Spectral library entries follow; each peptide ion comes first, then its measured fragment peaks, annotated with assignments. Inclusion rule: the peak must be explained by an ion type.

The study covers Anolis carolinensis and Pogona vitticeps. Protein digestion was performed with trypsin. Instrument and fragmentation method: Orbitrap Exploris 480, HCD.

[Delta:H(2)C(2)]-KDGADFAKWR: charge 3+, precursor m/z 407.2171
* [120.081,100] "F immonium"
* [127.124,9] "a1+"
* [155.119,10] "b1+"
* [158.093,4] "y1-NH3+"
* [159.093,4] "W immonium"
* [173.057,4] "int(DG)"
* [175.120,31] "y1+"
* [191.119,7] "int(FA-CO)"
* [200.140,4] "int(AK)"
* [219.114,4] "int(FA)"
* [236.638,8] "y3-NH3++"
* [244.095,4] "int(DGA)"
* [245.151,10] "y3++"
* [253.120,3] "b2-NH3+"
* [270.146,7] "b2+"
* [280.669,12] "y4++"
* [327.168,2] "b3+"
* [344.174,5] "y2-NH3+"
* [354.205,27] "y5++"
* [359.120,3] "int(DGAD)"
* [361.200,59] "y2+"
* [370.210,2] "a4+"
* [381.181,7] "b4-NH3+"
* [398.204,10] "b4+"
* [401.539,32] "parent-NH3+++"
* [411.718,3] "y6++"
* [447.238,3] "y7++"
* [472.268,7] "y3-NH3+"
* [475.745,7] "y8++"
* [489.295,65] "y3+"
* [495.224,4] "b5-H2O+"
* [496.206,51] "b5-NH3+"
* [513.228,41] "b5+"
* [524.753,3] "y9-NH3++"
* [533.266,8] "y9++"
* [560.332,57] "y4+"
* [632.307,4] "a6+"
* [643.274,16] "b6-NH3+"
* [660.300,11] "b6+"
* [707.394,10] "y5+"
* [714.314,5] "b7-NH3+"
* [822.428,6] "y6+"
How sure: probable

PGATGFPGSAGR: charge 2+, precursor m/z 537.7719
* [112.088,15] "R-NH3 immonium"
* [120.081,42] "F immonium"
* [127.087,34] "a2+"
* [155.082,62] "b2+"
* [175.120,35] "y1+"
* [226.116,56] "b3+"
* [272.648,16] "y6++"
* [327.170,10] "b4+"
* [384.194,12] "b5+"
* [527.265,13] "y6-NH3+"
* [528.761,12] "parent-H2O++"
* [544.288,100] "y6+"
* [628.323,16] "b7+"
* [691.354,23] "y7+"
* [748.374,70] "y8+"
* [849.429,58] "y9+"
* [920.464,48] "y10+"
* [977.483,86] "y11+"
How sure: secure